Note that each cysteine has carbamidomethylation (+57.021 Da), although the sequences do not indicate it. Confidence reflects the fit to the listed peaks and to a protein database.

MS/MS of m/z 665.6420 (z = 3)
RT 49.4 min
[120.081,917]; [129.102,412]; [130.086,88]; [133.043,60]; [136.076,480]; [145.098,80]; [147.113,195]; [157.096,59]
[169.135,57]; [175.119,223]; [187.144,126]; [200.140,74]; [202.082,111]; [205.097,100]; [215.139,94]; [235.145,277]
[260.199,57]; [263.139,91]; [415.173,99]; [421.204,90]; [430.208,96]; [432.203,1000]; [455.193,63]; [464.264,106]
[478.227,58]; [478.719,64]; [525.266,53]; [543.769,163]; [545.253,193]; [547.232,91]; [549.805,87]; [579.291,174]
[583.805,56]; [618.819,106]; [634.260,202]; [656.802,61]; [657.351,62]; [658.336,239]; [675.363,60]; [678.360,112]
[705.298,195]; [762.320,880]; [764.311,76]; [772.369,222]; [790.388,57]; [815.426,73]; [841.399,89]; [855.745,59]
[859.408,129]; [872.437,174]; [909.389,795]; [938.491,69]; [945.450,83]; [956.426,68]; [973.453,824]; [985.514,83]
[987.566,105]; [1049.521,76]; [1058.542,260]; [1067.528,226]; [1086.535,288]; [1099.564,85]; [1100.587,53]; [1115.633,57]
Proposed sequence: RVCELNSNIFGASDPCR
Estimated probability: 99%
Chemical formula: C81H131N27O28S2; Calculated mass: 1993.9098 Da; Measured neutral mass: 1993.904 Da; Order not shown by the fragments: R1-E4, P15-C16
Fragment ions: 120.081 = b2-NH3^2+ | 133.043 = imm C(cam) | 175.119 = y1 | 202.082 = int(NS) | 205.097 = int(FG) | 415.173 = y3-NH3 | 421.204 = b7-H2O^2+ | 430.208 = b7^2+ | 432.203 = y3 | 455.193 = y8^2+ | 478.227 = b8-H2O^2+ | 478.719 = b8-NH3^2+ | 543.769 = b9^2+ | 545.253 = b4 | 547.232 = y4 | 634.260 = y5 | 658.336 = b5 | 705.298 = y6 | 762.320 = y7 | 772.369 = b6 | 841.399 = b7-H2O | 859.408 = b7 | 909.389 = y8 | 945.450 = a8 | 956.426 = b8-NH3 | 973.453 = b8 | 1058.542 = a9 | 1086.535 = b9

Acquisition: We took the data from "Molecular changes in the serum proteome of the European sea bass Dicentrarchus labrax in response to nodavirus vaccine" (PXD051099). This one is from Dicentrarchus labrax. Experimental condition: material: blood serum. The proteins underwent trypsin digestion. MS/MS acquired on Orbitrap Exploris 480.